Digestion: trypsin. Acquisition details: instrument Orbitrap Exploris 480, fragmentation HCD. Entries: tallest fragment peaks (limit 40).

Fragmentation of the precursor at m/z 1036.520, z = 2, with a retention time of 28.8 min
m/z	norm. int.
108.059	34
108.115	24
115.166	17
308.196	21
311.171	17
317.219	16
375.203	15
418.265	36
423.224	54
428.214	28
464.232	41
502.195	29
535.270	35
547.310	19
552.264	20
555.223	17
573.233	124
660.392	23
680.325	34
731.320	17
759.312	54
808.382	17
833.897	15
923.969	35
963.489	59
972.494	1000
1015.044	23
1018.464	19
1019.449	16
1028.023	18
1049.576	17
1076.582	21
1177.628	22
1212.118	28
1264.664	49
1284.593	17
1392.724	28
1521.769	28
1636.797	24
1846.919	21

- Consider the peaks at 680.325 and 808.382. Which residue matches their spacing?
  For a gap of 128.057, the match is glutamine (Q), with residue mass 128.059.

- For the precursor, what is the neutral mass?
  The expression (m/z − 1.00728) × 2 evaluates to 2071.025 Da.

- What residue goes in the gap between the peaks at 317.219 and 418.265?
  Between the peaks lies a gap of 101.046, matching threonine (T), for which the residue mass is 101.048.

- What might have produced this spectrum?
  GAPPLDEQSTSTEVLETGIK
Conf.: 99%

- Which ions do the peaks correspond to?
  308.196 -> int PPL, 317.219 -> y3, 418.265 -> y4, 423.224 -> int PPLD, 547.310 -> y5, 552.264 -> int PPLDE, 660.392 -> y6, 680.325 -> b7, 808.382 -> b8, 923.969 -> y17++, 963.489 -> y18-H2O++, 972.494 -> y18++, 1028.023 -> p-NH3++, 1076.582 -> y10, 1177.628 -> y11, 1264.664 -> y12, 1392.724 -> y13, 1521.769 -> y14, 1636.797 -> y15, 1846.919 -> y17